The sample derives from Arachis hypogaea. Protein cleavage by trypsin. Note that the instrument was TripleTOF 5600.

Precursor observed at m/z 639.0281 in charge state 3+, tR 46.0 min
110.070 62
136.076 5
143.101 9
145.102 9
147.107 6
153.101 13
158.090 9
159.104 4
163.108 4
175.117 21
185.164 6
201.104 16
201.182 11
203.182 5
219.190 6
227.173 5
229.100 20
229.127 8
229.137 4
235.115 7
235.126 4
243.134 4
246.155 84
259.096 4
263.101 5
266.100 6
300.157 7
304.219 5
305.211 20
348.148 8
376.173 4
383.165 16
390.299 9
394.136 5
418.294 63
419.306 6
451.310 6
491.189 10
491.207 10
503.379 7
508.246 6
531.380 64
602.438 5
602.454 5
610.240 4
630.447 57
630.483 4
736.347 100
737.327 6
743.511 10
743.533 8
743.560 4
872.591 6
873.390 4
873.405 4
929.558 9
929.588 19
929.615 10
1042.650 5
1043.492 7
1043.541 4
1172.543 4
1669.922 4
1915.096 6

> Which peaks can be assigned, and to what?
y1 +R = 175.117, y2 +A = 246.155, y4 +FD = 508.246, y6 +PM = 736.347, y7 +H = 873.405, y9 +GL = 1043.492, y10 +E = 1172.543, b1 +[iTRAQ8plex]-I = 418.294, b2 +L = 531.380, b3 +V = 630.447, b4 +I = 743.533, b5 +E = 872.591, b6 +G = 929.588, b12 = 1669.922, y1-NH3 = 158.090, y2-NH3 = 229.127, a1 = 390.299, a2 = 503.379, a3 = 602.454, int(PM-CO) = 201.104, int(PM) = 229.100, int(IE) = 243.134, int(FD) = 263.101, H immonium = 110.070, whole tag = 305.211

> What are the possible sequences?
* [iTRAQ8plex]-ILVIEGLHPMFDAR	confident